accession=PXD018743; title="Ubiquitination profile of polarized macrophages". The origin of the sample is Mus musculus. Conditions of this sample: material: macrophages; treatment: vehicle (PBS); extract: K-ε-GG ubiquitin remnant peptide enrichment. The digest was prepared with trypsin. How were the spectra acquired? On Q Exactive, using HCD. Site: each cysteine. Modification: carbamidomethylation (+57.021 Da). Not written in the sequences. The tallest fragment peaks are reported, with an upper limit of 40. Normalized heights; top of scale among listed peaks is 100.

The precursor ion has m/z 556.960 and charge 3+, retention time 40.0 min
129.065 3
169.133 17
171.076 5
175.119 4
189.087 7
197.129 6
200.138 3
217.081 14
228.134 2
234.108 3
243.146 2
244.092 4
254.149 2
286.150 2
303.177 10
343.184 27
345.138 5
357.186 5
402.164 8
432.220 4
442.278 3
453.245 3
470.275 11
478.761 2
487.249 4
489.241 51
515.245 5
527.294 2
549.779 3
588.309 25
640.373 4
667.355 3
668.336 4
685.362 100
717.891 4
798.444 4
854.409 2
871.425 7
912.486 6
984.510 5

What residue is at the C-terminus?
Arginine, i.e. R.

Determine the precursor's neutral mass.
1667.858 Da, obtained as 3 × (m/z − 1.00728).

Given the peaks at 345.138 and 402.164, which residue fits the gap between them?
They sit 57.026 apart, and that matches glycine (G) (residue mass 57.021).

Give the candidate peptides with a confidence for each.
TDQGIK[+114.0429]NLPVGEAGR [firm]

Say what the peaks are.
175.119 = y1 | 303.177 = y3 | 432.220 = y4 | 489.241 = y5 | 588.309 = y6 | 685.362 = y7 | 343.184 = y7++ | 798.444 = y8 | 912.486 = y9 | 217.081 = b2 | 345.138 = b3 | 402.164 = b4 | 515.245 = b5 | 871.425 = b7 | 984.510 = b8 | 286.150 = y3-NH3 | 667.355 = y7-H2O | 668.336 = y7-NH3 | 717.891 = y13-H2O++ | 189.087 = a2 | 487.249 = a5 | 129.065 = internal-AG | 169.133 = internal-PV-CO | 197.129 = internal-PV | 200.138 = internal-NL-CO | 228.134 = internal-NL | 244.092 = internal-DQ | 254.149 = internal-PVG | 357.186 = internal-K[+114.0429]N | 470.275 = internal-IK[+114.0429]N | 527.294 = internal-GIK[+114.0429]N

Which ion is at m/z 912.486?
For m/z 912.486, the assignment is y9: the last 9 residues (NLPVGEAGR), charge 1+.

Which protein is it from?
Catalase (Cat, P24270), residues 238 to 252.

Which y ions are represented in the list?
y1, y3, y4, y5, y6, y7, y8 and y9.

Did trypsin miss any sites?
No, none.